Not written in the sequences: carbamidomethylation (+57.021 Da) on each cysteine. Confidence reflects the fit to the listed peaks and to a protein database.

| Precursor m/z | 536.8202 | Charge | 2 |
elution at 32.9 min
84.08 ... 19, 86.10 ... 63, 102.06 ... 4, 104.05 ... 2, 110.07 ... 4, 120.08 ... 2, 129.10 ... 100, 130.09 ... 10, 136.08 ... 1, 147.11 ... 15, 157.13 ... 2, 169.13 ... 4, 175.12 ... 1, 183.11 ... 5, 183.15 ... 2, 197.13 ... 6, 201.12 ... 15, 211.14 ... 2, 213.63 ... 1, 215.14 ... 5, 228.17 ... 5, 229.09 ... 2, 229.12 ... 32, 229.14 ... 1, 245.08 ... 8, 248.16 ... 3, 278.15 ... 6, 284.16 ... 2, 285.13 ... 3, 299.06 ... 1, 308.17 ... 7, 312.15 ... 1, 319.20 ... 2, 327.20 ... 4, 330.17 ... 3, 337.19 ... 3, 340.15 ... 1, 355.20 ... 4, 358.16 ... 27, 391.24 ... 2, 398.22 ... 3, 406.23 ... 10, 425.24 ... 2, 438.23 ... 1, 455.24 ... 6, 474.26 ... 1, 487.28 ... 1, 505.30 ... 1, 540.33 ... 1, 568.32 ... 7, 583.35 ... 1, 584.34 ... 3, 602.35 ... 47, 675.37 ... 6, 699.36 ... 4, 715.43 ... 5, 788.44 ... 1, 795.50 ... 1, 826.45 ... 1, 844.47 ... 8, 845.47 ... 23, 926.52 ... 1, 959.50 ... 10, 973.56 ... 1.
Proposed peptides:
1. VKGIHFLMK (prob. 0.99)
PTMs: none | Precursor mass error: -0.4 ppm | Bonds covered: 7 of 8 | Source protein: Dihydrolipoyl dehydrogenase (lpdA, A0ACD4B9U1) | Order not shown by the fragments: H5-F6
Fragment matches:
- imm K-NH3, 84.08
- imm L/I, 86.10
- imm M, 104.05
- imm H, 110.07
- imm F, 120.08
- y1-H2O, 129.10
- y1-NH3, 130.09
- y1, 147.11
- b2-NH3, 211.14
- b2, 228.17
- y2, 278.15
- GIH internal, 308.17
- y3, 391.24
- IHF internal, 398.22
- GIHF internal, 455.24
- y8++, 487.28
- y5, 675.37
- y6, 788.44
- b7, 795.50
- y7, 845.47
- b8, 926.52
- y8, 973.56
Looks chimeric with: IDEIPVSATK, charge 2, m/z 536.80; its peaks: b2 229.12, y2 248.16, y3 319.20, b3 358.16, y4 406.23, y5 505.30, y6 602.35, y7 715.43, y8 844.47, y9 959.50

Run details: organism=Microbacterium sp. The sample: strain: HG3. The proteins underwent trypsin digestion. Instrument for these spectra: Q Exactive HF.